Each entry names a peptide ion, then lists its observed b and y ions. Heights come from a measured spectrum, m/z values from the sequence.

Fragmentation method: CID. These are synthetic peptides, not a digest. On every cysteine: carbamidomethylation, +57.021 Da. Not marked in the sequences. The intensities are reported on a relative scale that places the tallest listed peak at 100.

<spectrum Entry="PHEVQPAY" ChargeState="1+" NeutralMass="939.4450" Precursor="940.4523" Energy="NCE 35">
<mz_values>350.171 364.162 463.230 478.230 591.289 688.341 706.341 759.378 843.400</mz_values>
<intensity_values>7 12 14 7 100 6 2 23 4</intensity_values>
<ann>"y3" "b3" "b4" "y4" "b5" "b6" "y6" "b7" "y7"</ann>
</spectrum>

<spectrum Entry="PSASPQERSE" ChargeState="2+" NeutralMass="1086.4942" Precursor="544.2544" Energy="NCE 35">
<mz_values>185.092 256.129 343.161 373.177 391.194 427.212 440.214 452.212 470.728 495.728 520.236 568.273 648.295 697.315 745.348 832.380 903.417 990.449</mz_values>
<intensity_values>7 8 21 6 12 12 2 7 6 9 14 2 2 5 100 52 36 17</intensity_values>
<ann>"b2" "b3" "b4" "y6²⁺" "y3" "b8²⁺" "b5" "y8²⁺" "b9²⁺" "y9²⁺" "y4" "b6" "y5" "b7" "y6" "y7" "y8" "y9"</ann>
</spectrum>

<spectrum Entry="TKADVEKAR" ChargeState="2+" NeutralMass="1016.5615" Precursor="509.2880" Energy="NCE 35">
<mz_values>175.119 230.150 246.156 301.187 301.685 359.198 374.251 394.717 416.214 422.232 458.764 503.294 602.362 644.325 717.389 772.420 788.426 843.457</mz_values>
<intensity_values>7 16 4 7 2 2 11 12 11 4 16 21 23 5 29 4 100 5</intensity_values>
<ann>"y1" "b2" "y2" "b3" "y5²⁺" "y6²⁺" "y3" "y7²⁺" "b4" "b8²⁺" "y8²⁺" "y4" "y5" "b6" "y6" "b7" "y7" "b8"</ann>
</spectrum>

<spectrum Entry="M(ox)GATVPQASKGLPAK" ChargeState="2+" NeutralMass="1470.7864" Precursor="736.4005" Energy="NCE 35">
<mz_values>276.101 315.203 377.149 476.217 485.308 498.795 573.270 579.303 598.854 613.403 627.829 634.372 662.883 700.435 701.329 771.472 772.366 987.493 996.584 1095.652 1157.598 1196.700 1325.688</mz_values>
<intensity_values>4 9 2 5 7 4 2 1 3 5 2 3 1 6 10 3 2 1 100 6 14 8 2</intensity_values>
<ann>"b3" "y3" "b4" "b5" "y5" "y10²⁺" "b6" "b12²⁺" "y12²⁺" "y6" "b13²⁺" "y13²⁺" "y14²⁺" "y7" "b7" "y8" "b8" "b10" "y10" "y11" "b12" "y12" "b14"</ann>
</spectrum>

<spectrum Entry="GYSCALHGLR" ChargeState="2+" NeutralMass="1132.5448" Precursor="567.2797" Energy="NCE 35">
<mz_values>175.119 221.092 288.203 298.187 308.124 345.224 413.721 457.237 468.155 480.224 482.283 539.192 595.367 652.276 666.405 789.335 826.435 846.356 913.467 959.440</mz_values>
<intensity_values>10 9 6 2 7 68 34 98 4 2 100 25 46 11 42 58 32 8 36 23</intensity_values>
<ann>"y1" "b2" "y2" "y5²⁺" "b3" "y3" "y7²⁺" "y8²⁺" "b4" "b9²⁺" "y4" "b5" "y5" "b6" "y6" "b7" "y7" "b8" "y8" "b9"</ann>
</spectrum>

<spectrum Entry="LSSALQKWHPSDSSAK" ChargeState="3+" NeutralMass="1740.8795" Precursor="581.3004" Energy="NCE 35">
<mz_values>201.123 254.124 297.640 346.167 359.193 364.719 392.214 414.696 457.758 472.277 507.241 526.288 571.783 574.814 594.273 600.335 618.330 635.812 675.844 691.326 692.354 719.360 728.430 762.876 771.389 798.394 814.905 828.385 914.509 1014.464 1051.568</mz_values>
<intensity_values>5 1 2 23 5 1 21 4 2 5 7 49 43 36 5 4 2 14 39 65 55 4 28 12 100 10 51 5 5 7 9</intensity_values>
<ann>"b2" "y5²⁺" "y6²⁺" "y7²⁺" "b4" "b7²⁺" "y4" "y8²⁺" "b8²⁺" "b5" "y5" "b9²⁺" "y10²⁺" "b10²⁺" "y6" "b6" "b11²⁺" "y11²⁺" "b12²⁺" "y7" "y12²⁺" "b13²⁺" "b7" "b14²⁺" "y14²⁺" "b15²⁺" "y15²⁺" "y8" "b8" "y9" "b9"</ann>
</spectrum>

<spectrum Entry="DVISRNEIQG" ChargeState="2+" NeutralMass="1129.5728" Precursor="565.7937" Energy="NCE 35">
<mz_values>204.098 215.103 317.182 328.187 402.204 407.706 415.219 446.225 458.746 464.248 508.280 528.278 560.267 571.320 685.363 716.369 803.401 814.405 916.485 927.489</mz_values>
<intensity_values>14 6 5 5 2 2 2 2 25 16 2 100 2 1 2 2 14 13 6 49</intensity_values>
<ann>"y2" "b2" "y3" "b3" "y7²⁺" "b7²⁺" "b4" "y4" "y8²⁺" "b8²⁺" "y9²⁺" "b9²⁺" "y5" "b5" "b6" "y6" "y7" "b7" "y8" "b8"</ann>
</spectrum>

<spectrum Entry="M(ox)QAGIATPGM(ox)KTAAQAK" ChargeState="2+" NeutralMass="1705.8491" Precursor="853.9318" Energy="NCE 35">
<mz_values>276.101 346.208 347.138 404.160 417.246 461.245 488.283 509.771 517.244 559.770 560.295 588.281 589.330 595.814 652.356 681.331 689.329 716.385 717.425 745.361 780.879 786.381 864.461 921.482 990.438 1018.535 1119.583 1190.620 1219.581 1290.618 1303.704 1360.725 1361.655 1431.762 1489.714</mz_values>
<intensity_values>3 4 11 7 4 1 5 2 11 1 4 10 11 2 2 10 19 22 7 4 13 3 2 4 1 100 49 49 3 3 6 14 14 6 3</intensity_values>
<ann>"b2" "y3" "b3" "b4" "y4" "y9²⁺" "y5" "y10²⁺" "b5" "b11²⁺" "y11²⁺" "b6" "y6" "y12²⁺" "y13²⁺" "b14²⁺" "b7" "y15²⁺" "y7" "b15²⁺" "b16²⁺" "b8" "y8" "y9" "b10" "y10" "y11" "y12" "b12" "b13" "y13" "y14" "b14" "y15" "b15"</ann>
</spectrum>

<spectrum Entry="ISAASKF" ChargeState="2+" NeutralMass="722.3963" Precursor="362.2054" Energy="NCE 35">
<mz_values>166.086 201.123 262.147 272.160 279.666 305.663 343.198 381.213 430.230 452.250 523.287 558.325 610.320</mz_values>
<intensity_values>11 47 3 2 1 1 4 9 1 20 100 10 36</intensity_values>
<ann>"y1" "b2" "y5²⁺" "b3" "b6²⁺" "y6²⁺" "b4" "y3" "b5" "y4" "y5" "b6" "y6"</ann>
</spectrum>

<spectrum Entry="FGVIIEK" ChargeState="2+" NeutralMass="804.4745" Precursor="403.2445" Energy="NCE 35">
<mz_values>147.113 205.097 276.155 301.200 304.166 389.239 417.250 502.324 530.334 601.392 658.413 659.376</mz_values>
<intensity_values>9 53 12 7 36 45 9 100 7 82 81 31</intensity_values>
<ann>"y1" "b2" "y2" "y5²⁺" "b3" "y3" "b4" "y4" "b5" "y5" "y6" "b6"</ann>
</spectrum>

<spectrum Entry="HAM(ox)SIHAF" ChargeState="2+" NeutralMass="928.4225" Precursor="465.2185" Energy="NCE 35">
<mz_values>166.086 209.103 237.123 347.160 356.139 374.182 382.679 443.171 556.255 574.298 693.314 721.334 764.351 792.371</mz_values>
<intensity_values>6 11 9 100 2 10 83 3 10 2 13 9 2 6</intensity_values>
<ann>"y1" "b2" "y2" "b6²⁺" "b3" "y3" "b7²⁺" "b4" "b5" "y5" "b6" "y6" "b7" "y7"</ann>
</spectrum>